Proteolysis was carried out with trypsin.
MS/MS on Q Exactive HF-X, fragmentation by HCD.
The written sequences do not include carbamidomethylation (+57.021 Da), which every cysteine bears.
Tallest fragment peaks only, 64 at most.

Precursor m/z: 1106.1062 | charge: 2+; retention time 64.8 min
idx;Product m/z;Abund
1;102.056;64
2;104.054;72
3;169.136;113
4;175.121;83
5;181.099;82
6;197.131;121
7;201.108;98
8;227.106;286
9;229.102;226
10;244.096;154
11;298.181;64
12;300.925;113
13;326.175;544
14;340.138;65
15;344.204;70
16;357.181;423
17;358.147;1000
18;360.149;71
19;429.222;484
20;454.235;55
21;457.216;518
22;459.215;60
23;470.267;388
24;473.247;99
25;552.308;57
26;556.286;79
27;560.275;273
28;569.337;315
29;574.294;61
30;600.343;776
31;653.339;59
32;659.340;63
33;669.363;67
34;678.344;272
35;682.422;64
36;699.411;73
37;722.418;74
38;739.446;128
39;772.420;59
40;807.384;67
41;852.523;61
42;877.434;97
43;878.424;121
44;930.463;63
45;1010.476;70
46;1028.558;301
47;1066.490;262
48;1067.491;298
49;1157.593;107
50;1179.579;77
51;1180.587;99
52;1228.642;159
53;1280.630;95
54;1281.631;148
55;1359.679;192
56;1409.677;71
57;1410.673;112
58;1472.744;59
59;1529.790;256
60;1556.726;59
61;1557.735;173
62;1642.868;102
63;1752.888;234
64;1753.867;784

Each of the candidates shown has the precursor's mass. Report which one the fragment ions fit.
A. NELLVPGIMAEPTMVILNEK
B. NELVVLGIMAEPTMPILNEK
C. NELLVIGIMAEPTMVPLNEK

Choose C, NELLVIGIMAEPTMVPLNEK. Totals of matched b and y ions: 5 for A, 2 for B and 15 for C.

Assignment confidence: high, 99%
Fragment annotation:
600.343 → y5
429.222 → int. PTMV
357.181 → b3
470.267 → b4
569.337 → b5
1028.558 → y9
1529.790 → y14
1359.679 → y12
1228.642 → y11
244.096 → b2
739.446 → b7
1157.593 → y10
1642.868 → y15
722.418 → b7-NH3
699.411 → y6
104.054 → Imm-M
102.056 → Imm-E
682.422 → b6
852.523 → b8
552.308 → b5-NH3
454.235 → int. PLNE